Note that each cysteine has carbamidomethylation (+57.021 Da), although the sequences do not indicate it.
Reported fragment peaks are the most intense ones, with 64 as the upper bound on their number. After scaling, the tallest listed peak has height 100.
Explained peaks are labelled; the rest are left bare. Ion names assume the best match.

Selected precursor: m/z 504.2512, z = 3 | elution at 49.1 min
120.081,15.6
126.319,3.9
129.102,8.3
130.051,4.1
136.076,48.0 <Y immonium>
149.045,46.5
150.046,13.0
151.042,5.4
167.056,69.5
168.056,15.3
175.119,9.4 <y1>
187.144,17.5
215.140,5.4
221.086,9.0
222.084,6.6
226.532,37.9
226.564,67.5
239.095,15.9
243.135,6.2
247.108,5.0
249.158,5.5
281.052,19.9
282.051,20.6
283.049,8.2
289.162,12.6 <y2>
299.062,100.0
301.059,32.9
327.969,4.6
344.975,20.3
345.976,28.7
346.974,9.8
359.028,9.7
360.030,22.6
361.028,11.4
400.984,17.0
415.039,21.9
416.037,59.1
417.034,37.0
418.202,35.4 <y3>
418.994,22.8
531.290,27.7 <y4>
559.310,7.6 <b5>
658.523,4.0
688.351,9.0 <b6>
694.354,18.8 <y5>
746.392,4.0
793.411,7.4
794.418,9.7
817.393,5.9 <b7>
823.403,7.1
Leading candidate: KETSLEEYLENR (high)
Molecular formula: C64H103N17O25
Calculated monoisotopic mass: 1509.7311 Da
Matched intensity: 17%
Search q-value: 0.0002
Protein: Histidine kinase/HSP90-like ATPase domain-containing protein (FOMPIDRAFT_1022261, S8EHG1)
Neutral mass: 1509.732 Da

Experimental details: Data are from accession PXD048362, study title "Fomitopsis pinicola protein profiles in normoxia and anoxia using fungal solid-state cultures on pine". This one is from Fomitopsis pinicola. Proteins were subjected to digestion with trypsin. What were the spectra measured on? Orbitrap Exploris 480.